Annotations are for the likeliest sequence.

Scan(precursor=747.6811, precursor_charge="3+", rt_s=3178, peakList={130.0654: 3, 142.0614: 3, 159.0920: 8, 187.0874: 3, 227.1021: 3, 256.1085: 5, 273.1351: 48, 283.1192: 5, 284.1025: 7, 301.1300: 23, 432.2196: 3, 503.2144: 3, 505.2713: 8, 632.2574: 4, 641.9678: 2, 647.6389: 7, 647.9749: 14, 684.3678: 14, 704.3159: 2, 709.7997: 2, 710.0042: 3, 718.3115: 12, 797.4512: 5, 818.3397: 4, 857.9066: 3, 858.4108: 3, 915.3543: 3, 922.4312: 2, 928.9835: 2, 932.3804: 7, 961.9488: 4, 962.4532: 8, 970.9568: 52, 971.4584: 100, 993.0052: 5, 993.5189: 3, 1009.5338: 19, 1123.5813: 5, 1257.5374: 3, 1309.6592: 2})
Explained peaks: 684.3678 (y6) | 797.4512 (y7) | 1009.5338 (y9) | 505.2713 (y9^2) | 1123.5813 (y10) | 1309.6592 (y11) | 857.9066 (y14^2) | 922.4312 (y15^2) | 970.9568 (y16^2) | 647.6389 (y16^3) | 301.1300 (b2) | 932.3804 (b7) | 961.9488 (y16-H2O^2) | 962.4532 (y16-NH3^2) | 283.1192 (b2-H2O) | 284.1025 (b2-NH3) | 915.3543 (b7-NH3) | 273.1351 (a2) | 227.1021 (internal PQ(deam)) | 503.2144 (internal PQ(deam)FE) | 632.2574 (internal PQ(deam)FEE) | 818.3397 (internal PQ(deam)FEEW) | 159.0920 (Imm-W) | 647.9749 (y16^3 isotope) | 858.4108 (y14^2 isotope) | 971.4584 (y16^2 isotope)
Peptide: NWPQ(deam)FEEWNPDLPHTTTK, highly likely, 90%
Share of listed intensity explained: 88%
Protein: Protein kinase C and casein kinase substrate in neurons protein 1 (PACSIN1, Q9BY11)
Position in protein: 298-315
Residues whose order the peaks leave open: N1-W2, F5-E7, P10-D11, P13-K18

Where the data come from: Taxon: Homo sapiens. Method used for fragmentation: HCD.